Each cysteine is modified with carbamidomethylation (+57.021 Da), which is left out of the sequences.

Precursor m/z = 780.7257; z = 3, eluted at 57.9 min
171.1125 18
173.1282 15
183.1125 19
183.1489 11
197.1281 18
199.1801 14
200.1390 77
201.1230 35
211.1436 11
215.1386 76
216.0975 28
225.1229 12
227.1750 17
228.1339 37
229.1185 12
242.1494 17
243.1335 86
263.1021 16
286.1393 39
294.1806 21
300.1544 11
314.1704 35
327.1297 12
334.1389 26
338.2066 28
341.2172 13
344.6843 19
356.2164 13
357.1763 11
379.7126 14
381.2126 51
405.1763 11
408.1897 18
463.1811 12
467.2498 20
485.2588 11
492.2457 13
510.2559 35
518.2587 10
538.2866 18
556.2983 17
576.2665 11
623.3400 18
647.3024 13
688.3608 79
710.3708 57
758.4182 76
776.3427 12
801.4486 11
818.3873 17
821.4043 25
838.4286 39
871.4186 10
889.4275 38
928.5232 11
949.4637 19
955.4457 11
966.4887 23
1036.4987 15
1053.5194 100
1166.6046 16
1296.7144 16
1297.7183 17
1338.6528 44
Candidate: EILEAFDALGDISQQSLESFK (almost certain, 99%)
Modifications: none | Explained intensity: 70% | Bond coverage: 16 of 20 | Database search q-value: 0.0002 | Organism: Acetivibrio thermocellus | Residues the ladder does not order: E1-I2, F6-D7, G10-D11, F20-K21
Peak identities:
- 171.11: int(LG)
- 173.13: int(IS-CO)
- 183.11: int(IS-H2O)
- 199.18: int(IL-CO)
- 201.12: int(IS)
- 215.14: a2
- 216.10: int(SQ)
- 225.12: b2-H2O
- 227.18: int(IL)
- 229.12: int(DI)
- 242.15: int(ALG)
- 243.13: b2
- 263.10: int(FD)
- 286.14: int(LGD)
- 294.18: y2
- 300.15: int(DAL)
- 314.17: int(LEA)
- 334.14: int(AFD)
- 338.21: b3-H2O
- 356.22: b3
- 357.18: int(DALG)
- 381.21: y3
- 405.18: int(AFDA)
- 463.18: int(EAFD)
- 467.25: b4-H2O
- 485.26: b4
- 492.25: y4-H2O
- 510.26: y4
- 518.26: y9-H2O^2+
- 538.29: b5-H2O
- 556.30: b5
- 623.34: y5
- 710.37: y6
- 818.39: b7
- 821.40: y7-NH3
- 838.43: y7
- 871.42: b8-H2O
- 889.43: b8
- 949.46: y8-NH3
- 966.49: y8
- 1036.50: y9-NH3
- 1053.52: y9
- 1166.60: y10
- 1338.65: y12

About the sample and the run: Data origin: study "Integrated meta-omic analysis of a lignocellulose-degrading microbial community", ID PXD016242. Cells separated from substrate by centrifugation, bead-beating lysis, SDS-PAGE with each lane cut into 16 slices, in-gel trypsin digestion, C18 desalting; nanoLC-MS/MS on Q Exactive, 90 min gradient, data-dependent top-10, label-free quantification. Recorded for this sample: organism: SEM1b microbial consortium (Ruminiclostridium thermocellum, Coprothermobacter proteolyticus, Methanothermobacter thermautotrophicus and others); material: cells from culture; medium: spruce cellulose medium; time: 18 h. Digestion protease: trypsin. Fragmentation: HCD; instrument: Q Exactive.